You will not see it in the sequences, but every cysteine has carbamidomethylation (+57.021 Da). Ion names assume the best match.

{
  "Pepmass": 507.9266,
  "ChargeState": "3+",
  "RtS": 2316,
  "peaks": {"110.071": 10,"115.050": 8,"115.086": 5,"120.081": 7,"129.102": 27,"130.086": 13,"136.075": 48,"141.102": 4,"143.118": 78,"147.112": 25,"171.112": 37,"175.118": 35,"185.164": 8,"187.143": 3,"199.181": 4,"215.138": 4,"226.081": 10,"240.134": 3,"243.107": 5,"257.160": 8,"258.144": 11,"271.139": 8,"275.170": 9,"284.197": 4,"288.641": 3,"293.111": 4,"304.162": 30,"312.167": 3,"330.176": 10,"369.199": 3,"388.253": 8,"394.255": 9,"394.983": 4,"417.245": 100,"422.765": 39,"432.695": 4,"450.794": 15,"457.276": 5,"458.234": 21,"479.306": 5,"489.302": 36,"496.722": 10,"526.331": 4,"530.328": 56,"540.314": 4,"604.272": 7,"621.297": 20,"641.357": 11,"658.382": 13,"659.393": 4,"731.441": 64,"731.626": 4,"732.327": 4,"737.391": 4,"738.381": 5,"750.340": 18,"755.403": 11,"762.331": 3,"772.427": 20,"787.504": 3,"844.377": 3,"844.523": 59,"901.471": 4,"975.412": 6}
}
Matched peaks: 175.118 is y1, 304.162 is y2, 417.245 is y3, 530.328 is y4, 658.382 is y5, 772.427 is y6, 901.471 is y7, 330.176 is b2, 458.234 is b3, 621.297 is b4, 750.340 is b5, 432.695 is b6++, 496.722 is b7++, 641.357 is y5-NH3, 755.403 is y6-NH3, 312.167 is b2-H2O, 604.272 is b4-NH3, 732.327 is b5-H2O, 975.412 is b7-NH3, 243.107 is internal-NQ, 293.111 is internal-YE, 136.075 is Imm-Y
Sequence: K[+114.0429]SQYENQLLER (confidence 99%)
Modifications: a diglycine remnant of ubiquitin on K1
Chemical formula: C64H104N20O23
Mass error: -0.2 ppm
Intensity explained: 44%
Bonds covered: 9 of 10
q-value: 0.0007
Protein's organism: Mus musculus
Measured neutral mass: 1520.758 Da
Peptide ends: one end was not made by the enzyme
Stretches of unproven order: K1-S2

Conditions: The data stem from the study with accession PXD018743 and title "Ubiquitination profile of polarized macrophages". Source species: Mus musculus. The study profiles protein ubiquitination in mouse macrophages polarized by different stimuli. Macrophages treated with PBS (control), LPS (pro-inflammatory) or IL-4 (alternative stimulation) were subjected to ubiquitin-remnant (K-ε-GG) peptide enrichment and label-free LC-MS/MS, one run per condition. Digestion: trypsin. Peptides were fragmented with HCD and the spectra were recorded on Q Exactive.